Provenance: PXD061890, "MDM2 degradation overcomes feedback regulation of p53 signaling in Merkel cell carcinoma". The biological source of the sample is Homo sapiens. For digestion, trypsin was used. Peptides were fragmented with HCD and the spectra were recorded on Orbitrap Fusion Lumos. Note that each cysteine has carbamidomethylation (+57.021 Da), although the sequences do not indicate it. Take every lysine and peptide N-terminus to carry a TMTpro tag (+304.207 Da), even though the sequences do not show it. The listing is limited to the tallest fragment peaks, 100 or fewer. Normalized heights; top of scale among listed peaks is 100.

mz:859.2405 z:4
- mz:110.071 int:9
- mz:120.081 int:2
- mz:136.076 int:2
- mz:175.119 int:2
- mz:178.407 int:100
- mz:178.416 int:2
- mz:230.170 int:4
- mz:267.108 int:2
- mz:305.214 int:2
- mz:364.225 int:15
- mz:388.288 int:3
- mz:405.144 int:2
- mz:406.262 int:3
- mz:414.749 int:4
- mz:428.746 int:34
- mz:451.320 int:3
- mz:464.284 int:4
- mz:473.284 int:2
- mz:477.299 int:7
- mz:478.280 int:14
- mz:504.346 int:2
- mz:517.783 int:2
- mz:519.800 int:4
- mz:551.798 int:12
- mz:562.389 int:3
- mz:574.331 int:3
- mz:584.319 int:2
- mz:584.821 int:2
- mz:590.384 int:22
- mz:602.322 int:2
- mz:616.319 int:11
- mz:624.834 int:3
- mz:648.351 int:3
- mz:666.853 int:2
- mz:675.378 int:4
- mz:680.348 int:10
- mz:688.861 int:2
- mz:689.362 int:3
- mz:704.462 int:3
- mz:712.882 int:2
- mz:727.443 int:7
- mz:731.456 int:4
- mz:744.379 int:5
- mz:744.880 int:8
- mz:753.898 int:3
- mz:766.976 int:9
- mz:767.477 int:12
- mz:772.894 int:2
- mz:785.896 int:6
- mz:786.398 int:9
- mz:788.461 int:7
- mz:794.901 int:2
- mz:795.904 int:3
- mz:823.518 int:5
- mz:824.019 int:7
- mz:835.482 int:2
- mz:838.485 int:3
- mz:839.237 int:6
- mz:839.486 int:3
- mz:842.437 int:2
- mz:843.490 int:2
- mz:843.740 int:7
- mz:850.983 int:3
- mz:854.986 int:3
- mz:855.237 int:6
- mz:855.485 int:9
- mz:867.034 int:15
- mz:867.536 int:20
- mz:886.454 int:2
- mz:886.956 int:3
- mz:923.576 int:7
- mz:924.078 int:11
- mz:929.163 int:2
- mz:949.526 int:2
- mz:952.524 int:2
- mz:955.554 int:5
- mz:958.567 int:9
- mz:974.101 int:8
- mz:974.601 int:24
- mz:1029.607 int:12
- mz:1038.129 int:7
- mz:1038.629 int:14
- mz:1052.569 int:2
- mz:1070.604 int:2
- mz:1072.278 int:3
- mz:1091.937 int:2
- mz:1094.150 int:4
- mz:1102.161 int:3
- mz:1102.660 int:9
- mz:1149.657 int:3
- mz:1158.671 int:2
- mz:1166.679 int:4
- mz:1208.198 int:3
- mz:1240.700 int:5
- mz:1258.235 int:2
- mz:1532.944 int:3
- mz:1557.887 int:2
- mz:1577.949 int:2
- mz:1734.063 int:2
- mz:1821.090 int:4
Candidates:
1. TAIHEVM(+15.99)EQQTISIAKAGILTTLNAR: 0.99
Mods: oxidation on M7; Mass error: +2.0 ppm; Backbone bonds with an ion: 22 of 25; Neutral mass: 3432.933 Da; Order taken from the database: G18-I19, L23-A25
Marked peaks: 175.119: y1, 473.284: y4, 574.331: y5, 675.378: y6, 788.461: y7, 958.567: y9, 1029.607: y10, 731.456: y11++, 1532.944: y12, 766.976: y12++, 823.518: y13++, 867.034: y14++, 923.576: y15++, 974.101: y16++, 1038.129: y17++, 1102.161: y18++, 1166.679: y19++, 406.262: b1, 477.299: b2, 590.384: b3, 727.443: b4, 364.225: b4++, 428.746: b5++, 955.554: b6, 478.280: b6++, 551.798: b7++, 616.319: b8++, 680.348: b9++, 744.379: b10++, 794.901: b11++, 785.896: b11-H2O++, 842.437: b12-H2O++, 886.454: b13-NH3++, 562.389: a3, 854.986: parent-NH3++++, 267.108: int HE, 405.144: int M(+15.99)EQ, 504.346: int AK, 704.462: int SIAK, 110.071: immonium H, 305.214: intact tag, 744.880: b10++ M+1, 767.477: y12++ M+1, 786.398: b11-H2O++ M+1, 824.019: y13++ M+1, 855.237: parent-NH3++++ M+1, 855.485: parent-NH3++++ M+2, 867.536: y14++ M+1, 886.956: b13-NH3++ M+1, 924.078: y15++ M+1, 1038.629: y17++ M+1